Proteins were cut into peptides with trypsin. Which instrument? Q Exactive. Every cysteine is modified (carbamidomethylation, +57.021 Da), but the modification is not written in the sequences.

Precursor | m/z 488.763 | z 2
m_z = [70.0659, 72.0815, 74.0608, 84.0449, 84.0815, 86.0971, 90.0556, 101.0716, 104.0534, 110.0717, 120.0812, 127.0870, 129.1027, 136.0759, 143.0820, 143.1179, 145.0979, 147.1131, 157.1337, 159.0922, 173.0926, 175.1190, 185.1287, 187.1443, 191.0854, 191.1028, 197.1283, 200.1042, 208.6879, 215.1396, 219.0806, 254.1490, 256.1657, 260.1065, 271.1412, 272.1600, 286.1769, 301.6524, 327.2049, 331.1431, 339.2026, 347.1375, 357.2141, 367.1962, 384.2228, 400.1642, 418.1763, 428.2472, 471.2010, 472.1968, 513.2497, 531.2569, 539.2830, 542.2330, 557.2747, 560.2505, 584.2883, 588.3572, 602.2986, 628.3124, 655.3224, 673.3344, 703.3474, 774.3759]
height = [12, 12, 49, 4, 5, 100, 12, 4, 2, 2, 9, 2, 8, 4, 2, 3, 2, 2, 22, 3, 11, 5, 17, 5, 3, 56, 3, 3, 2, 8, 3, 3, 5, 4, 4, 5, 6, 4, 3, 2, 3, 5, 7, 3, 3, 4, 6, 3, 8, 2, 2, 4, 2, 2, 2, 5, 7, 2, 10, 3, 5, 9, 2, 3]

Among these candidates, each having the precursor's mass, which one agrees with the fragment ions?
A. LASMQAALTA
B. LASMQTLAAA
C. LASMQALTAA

Option A. Matching b and y ions: 7 for A, 4 for B and 5 for C.

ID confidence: 99%
Labelled peaks: immonium T = 74.06 | immonium Q-NH3 = 84.04 | immonium L/I = 86.10 | y1 = 90.06 | immonium Q = 101.07 | immonium M = 104.05 | internal AA = 143.08 | a2 = 157.13 | y2-H2O = 173.09 | b2 = 185.13 | internal LT-CO = 187.14 | internal SM-CO = 191.09 | y2 = 191.10 | internal LT-H2O = 197.13 | internal QA = 200.10 | internal LT = 215.14 | internal SM = 219.08 | b3-H2O = 254.15 | internal AAL = 256.17 | internal MQ = 260.11 | internal QAA = 271.14 | b3 = 272.16 | y3-H2O = 286.18 | internal MQA = 331.14 | internal SMQ = 347.14 | y4-H2O = 357.21 | internal QAAL = 384.22 | internal ASMQ = 418.18 | y5-H2O = 428.25 | b5-H2O = 513.25 | b5 = 531.26 | b6-H2O = 584.29 | b6 = 602.30 | b7-H2O = 655.32 | b7 = 673.33 | y8-H2O = 774.38